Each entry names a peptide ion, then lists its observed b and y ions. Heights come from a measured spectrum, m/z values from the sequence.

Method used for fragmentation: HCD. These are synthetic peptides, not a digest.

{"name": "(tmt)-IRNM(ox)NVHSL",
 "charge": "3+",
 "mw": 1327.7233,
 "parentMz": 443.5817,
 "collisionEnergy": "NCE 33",
 "mz": [110.0706, 132.1019, 219.1339, 250.1813, 307.2028, 343.2543, 356.1928, 380.7205, 437.7419, 487.2762, 499.3554, 555.8056, 569.3042, 599.3217, 874.4766, 973.5450],
 "ab": [100, 18, 46, 3, 2, 2, 8, 3, 49, 99, 1, 33, 1, 5, 3, 5],
 "ion": ["imm. H", "y1", "y2", "b2(2+)", "b3(2+)", "b1", "y3", "b4(2+)", "b5(2+)", "b6(2+)", "b2", "b7(2+)", "y5", "b8(2+)", "b5", "b6"]}

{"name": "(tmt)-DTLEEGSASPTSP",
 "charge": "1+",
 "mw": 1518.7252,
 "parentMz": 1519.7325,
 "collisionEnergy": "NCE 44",
 "mz": [116.0706, 203.1026, 345.1971, 446.2448, 559.3289, 688.3715, 817.4141, 874.4355, 961.4676],
 "ab": [8, 11, 88, 100, 44, 51, 33, 26, 15],
 "ion": ["y1", "y2", "b1", "b2", "b3", "b4", "b5", "b6", "b7"]}

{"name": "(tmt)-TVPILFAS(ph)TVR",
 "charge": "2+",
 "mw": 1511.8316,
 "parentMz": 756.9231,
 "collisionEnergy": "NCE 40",
 "mz": [175.1190, 274.1874, 331.2179, 375.2350, 430.2863, 527.3391, 640.4232, 753.5072, 900.5756, 971.6127],
 "ab": [41, 7, 100, 7, 77, 3, 29, 28, 11, 3],
 "ion": ["y1", "y2", "b1", "y3", "b2", "b3", "b4", "b5", "b6", "b7"]}

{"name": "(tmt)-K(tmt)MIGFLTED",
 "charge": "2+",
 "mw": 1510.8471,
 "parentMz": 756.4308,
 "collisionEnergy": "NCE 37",
 "mz": [134.0448, 263.0874, 364.1351, 444.7907, 518.3249, 574.8669, 587.4281, 625.3907, 689.9120, 718.4686, 831.5527, 888.5741, 1035.6426, 1148.7266, 1249.7743],
 "ab": [3, 4, 4, 63, 100, 56, 14, 28, 11, 11, 7, 15, 16, 6, 1],
 "ion": ["y1", "y2", "y3", "b4(2+)", "b5(2+)", "b6(2+)", "b1", "b7(2+)", "b8(2+)", "b2", "b3", "b4", "b5", "b6", "b7"]}

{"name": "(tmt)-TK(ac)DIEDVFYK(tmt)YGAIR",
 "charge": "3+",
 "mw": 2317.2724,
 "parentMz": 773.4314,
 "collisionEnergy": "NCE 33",
 "mz": [175.1190, 288.2030, 331.2179, 416.2616, 501.3234, 550.3267, 579.3250, 616.3503, 623.8609, 673.3951, 729.4344, 730.9086, 851.9719, 858.4770, 870.4846, 909.4854, 952.0163, 973.5040, 980.5270, 994.5381, 1016.0456, 1072.5724, 1099.6461],
 "ab": [26, 2, 7, 6, 6, 5, 5, 31, 7, 100, 9, 16, 37, 7, 14, 4, 5, 39, 4, 6, 13, 27, 4],
 "ion": ["y1", "y2", "b1", "y4", "b2", "y7(2+)", "y5", "b3", "y8(2+)", "y9(2+)", "b4", "y10(2+)", "y12(2+)", "b5", "b10(2+)", "y13(2+)", "b11(2+)", "b6", "b12(2+)", "y14(2+)", "b13(2+)", "b7", "y7"]}

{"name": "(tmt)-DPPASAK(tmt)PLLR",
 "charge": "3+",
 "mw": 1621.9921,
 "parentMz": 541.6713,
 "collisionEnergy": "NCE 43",
 "mz": [175.1190, 288.2030, 345.1971, 401.2871, 428.3025, 442.2499, 463.8211, 498.3398, 507.3371, 542.8557, 563.3370, 591.3820, 610.3398, 611.8635, 639.9084, 668.4055, 697.3718, 724.9475, 768.4089, 855.5977, 926.6348, 1013.6669, 1084.7040, 1181.7567],
 "ab": [39, 2, 100, 1, 2, 17, 2, 16, 4, 5, 27, 45, 5, 1, 65, 6, 4, 2, 3, 1, 2, 3, 4, 9],
 "ion": ["y1", "y2", "b1", "y3", "y5(2+)", "b2", "y6(2+)", "y4", "y7(2+)", "y8(2+)", "b7(2+)", "y9(2+)", "b4", "b8(2+)", "y10(2+)", "b9(2+)", "b5", "b10(2+)", "b6", "y5", "y6", "y7", "y8", "y9"]}

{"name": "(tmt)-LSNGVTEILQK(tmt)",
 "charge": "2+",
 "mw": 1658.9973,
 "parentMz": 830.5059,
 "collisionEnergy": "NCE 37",
 "mz": [343.2543, 376.2757, 430.2863, 504.3343, 544.3292, 601.3507, 617.4184, 700.4191, 730.5024, 801.4668, 859.5450, 930.5094, 960.5927, 1043.5934, 1059.6611, 1116.6826, 1156.6775, 1230.7255, 1284.7361, 1317.7576],
 "ab": [82, 99, 39, 73, 34, 52, 78, 55, 40, 31, 24, 100, 50, 63, 8, 19, 37, 13, 17, 34],
 "ion": ["b1", "y1", "b2", "y2", "b3", "b4", "y3", "b5", "y4", "b6", "y5", "b7", "y6", "b8", "y7", "y8", "b9", "y9", "b10", "y10"]}

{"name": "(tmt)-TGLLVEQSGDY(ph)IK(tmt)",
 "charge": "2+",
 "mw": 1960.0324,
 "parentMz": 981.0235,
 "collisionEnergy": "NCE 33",
 "mz": [331.2179, 376.2757, 388.2393, 489.3598, 501.3234, 614.4075, 713.4759, 732.3895, 842.5185, 847.4164, 904.4379, 970.5771, 991.4699, 1057.6091, 1114.6306, 1229.6575, 1248.5710, 1347.6395, 1460.7235, 1472.6871, 1573.8076, 1585.7712, 1630.8291],
 "ab": [30, 100, 18, 16, 60, 76, 56, 47, 44, 4, 27, 29, 32, 12, 4, 32, 15, 19, 15, 4, 4, 10, 8],
 "ion": ["b1", "y1", "b2", "y2", "b3", "b4", "b5", "y3", "b6", "y4", "y5", "b7", "y6", "b8", "b9", "b10", "y8", "y9", "y10", "b11", "y11", "b12", "y12"]}

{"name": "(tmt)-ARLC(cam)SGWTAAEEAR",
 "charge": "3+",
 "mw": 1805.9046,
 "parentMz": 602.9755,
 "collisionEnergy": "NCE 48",
 "mz": [175.1190, 229.1579, 246.1561, 301.2073, 365.7152, 375.1987, 409.2312, 437.7419, 457.3084, 504.2412, 530.7816, 570.3925, 575.2784, 581.3055, 616.8240, 646.3155, 652.3426, 747.3632, 874.4766, 933.4424, 1060.5559],
 "ab": [100, 15, 88, 17, 3, 21, 5, 12, 4, 9, 18, 7, 17, 21, 10, 19, 2, 14, 9, 4, 2],
 "ion": ["y1", "b2(2+)", "y2", "b1", "b4(2+)", "y3", "b5(2+)", "b6(2+)", "b2", "y4", "b7(2+)", "b3", "y5", "b8(2+)", "b9(2+)", "y6", "b10(2+)", "y7", "b6", "y8", "b7"]}

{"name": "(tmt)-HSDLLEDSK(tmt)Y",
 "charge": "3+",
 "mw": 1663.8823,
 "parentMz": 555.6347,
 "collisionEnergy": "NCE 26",
 "mz": [182.0812, 285.1477, 341.6897, 367.2291, 371.2027, 398.2318, 435.7239, 454.2611, 462.7531, 492.2660, 520.2665, 539.3391, 563.7825, 569.2881, 626.3711, 682.3721, 741.3980, 742.4115, 795.4562, 870.4406, 924.4988, 983.5247, 1039.5258],
 "ab": [9, 21, 61, 2, 1, 28, 2, 2, 35, 3, 32, 25, 7, 36, 38, 100, 70, 26, 37, 56, 8, 6, 2],
 "ion": ["y1", "b3(2+)", "b4(2+)", "b1", "y4(2+)", "b5(2+)", "y5(2+)", "b2", "b6(2+)", "y6(2+)", "b7(2+)", "y2", "b8(2+)", "b3", "y3", "b4", "y4", "b9(2+)", "b5", "y5", "b6", "y6", "b7"]}